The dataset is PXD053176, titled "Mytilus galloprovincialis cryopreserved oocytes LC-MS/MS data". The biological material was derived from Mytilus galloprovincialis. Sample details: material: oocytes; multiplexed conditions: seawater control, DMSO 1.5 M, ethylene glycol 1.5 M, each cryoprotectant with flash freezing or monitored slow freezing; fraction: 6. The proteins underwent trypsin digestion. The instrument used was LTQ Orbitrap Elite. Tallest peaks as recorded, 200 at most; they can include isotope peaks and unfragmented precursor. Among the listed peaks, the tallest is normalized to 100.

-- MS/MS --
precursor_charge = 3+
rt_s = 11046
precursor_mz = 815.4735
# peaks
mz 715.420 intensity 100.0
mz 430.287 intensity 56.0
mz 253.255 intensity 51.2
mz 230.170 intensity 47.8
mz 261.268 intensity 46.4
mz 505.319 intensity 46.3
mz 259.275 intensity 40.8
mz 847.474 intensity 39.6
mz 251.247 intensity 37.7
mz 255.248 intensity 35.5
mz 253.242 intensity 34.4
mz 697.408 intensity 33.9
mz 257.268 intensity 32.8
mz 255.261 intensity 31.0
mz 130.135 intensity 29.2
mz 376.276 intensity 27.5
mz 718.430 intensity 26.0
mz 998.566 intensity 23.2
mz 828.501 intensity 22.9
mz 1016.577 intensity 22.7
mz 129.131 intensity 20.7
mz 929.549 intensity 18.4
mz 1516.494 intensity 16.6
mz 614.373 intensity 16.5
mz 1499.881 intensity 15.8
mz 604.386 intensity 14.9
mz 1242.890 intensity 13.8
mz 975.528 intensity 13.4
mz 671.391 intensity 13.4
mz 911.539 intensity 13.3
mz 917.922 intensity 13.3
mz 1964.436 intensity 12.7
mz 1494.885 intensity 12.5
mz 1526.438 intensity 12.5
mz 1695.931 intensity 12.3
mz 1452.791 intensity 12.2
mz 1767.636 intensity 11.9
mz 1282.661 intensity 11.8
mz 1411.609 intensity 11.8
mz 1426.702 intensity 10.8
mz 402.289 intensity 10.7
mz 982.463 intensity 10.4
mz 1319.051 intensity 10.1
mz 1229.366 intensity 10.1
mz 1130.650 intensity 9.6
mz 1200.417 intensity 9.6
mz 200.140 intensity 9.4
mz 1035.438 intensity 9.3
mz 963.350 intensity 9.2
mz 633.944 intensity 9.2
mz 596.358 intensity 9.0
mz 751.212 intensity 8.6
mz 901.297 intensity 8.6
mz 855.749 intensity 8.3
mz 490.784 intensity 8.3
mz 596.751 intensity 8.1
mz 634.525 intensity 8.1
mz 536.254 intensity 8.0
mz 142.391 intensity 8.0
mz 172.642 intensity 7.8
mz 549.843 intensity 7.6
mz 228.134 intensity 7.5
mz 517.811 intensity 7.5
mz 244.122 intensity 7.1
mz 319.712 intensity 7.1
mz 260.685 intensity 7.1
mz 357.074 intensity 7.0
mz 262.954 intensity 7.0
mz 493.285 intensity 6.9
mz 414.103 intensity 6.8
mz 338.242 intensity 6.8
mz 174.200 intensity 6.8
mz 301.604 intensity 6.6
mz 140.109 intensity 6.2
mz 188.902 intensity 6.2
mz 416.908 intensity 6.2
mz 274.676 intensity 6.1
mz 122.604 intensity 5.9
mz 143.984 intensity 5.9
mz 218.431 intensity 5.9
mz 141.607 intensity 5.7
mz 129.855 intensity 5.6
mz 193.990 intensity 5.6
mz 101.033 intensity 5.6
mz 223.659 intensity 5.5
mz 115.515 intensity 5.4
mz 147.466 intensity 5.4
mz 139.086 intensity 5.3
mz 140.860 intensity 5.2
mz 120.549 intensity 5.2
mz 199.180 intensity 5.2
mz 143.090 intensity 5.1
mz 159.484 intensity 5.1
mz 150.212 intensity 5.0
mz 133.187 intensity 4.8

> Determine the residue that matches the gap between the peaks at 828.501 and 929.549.
The spacing comes out at 101.048. That corresponds to threonine (T), residue mass 101.048.

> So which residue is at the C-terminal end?
Lysine, written K.

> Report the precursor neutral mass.
Taking the proton mass 1.00728 off the m/z and then multiplying by 3 gives 2443.399 Da.

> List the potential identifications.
{"[+229.1629]-SLPSTLTSLLNLQENVEK[+229.1629]": 0.99}

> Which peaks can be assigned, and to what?
129.131	tag reporter
130.135	tag reporter
230.170	tag ion
376.276	y1
402.289	a2
430.287	b2
505.319	y2
596.358	b4-H2O
604.386	y3
614.373	b4
697.408	b5-H2O
715.420	b5
718.430	y4
828.501	b6
847.474	y5
911.539	b7-H2O
929.549	b7
975.528	y6
998.566	b8-H2O
1016.577	b8

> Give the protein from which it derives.
Nucleoporin NDC1 (MGAL_10B067623, A0A8B6CP56), residues 478 to 495.